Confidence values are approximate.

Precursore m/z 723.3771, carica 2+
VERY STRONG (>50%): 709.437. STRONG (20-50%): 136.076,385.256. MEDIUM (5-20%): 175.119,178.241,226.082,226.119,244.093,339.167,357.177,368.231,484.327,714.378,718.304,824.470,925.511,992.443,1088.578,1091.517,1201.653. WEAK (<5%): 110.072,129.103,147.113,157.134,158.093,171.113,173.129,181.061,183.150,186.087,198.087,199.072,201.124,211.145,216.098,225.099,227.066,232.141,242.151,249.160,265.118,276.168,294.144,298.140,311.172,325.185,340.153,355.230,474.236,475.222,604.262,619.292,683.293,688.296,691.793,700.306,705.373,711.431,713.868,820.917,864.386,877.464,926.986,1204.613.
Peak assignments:
175.119 y1 +R
276.168 y2 +T
619.292 y5 +VED
864.386 y7 +MN
992.443 y8 +Q
1091.517 y9 +V
1204.613 y10 +I
242.151 b3 +GAI
355.230 b4 +I
158.093 y1-NH3
714.378 prec-H2O^2
Assignment: GAIIVQMNVEDTR - favoured

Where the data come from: The sample under study is from Moorella thermoacetica ATCC 39073. Experimental condition: strain: ATCC 39073. Cleaved with trypsin. For these measurements the instrument was Orbitrap Fusion Lumos and fragmentation was done by HCD.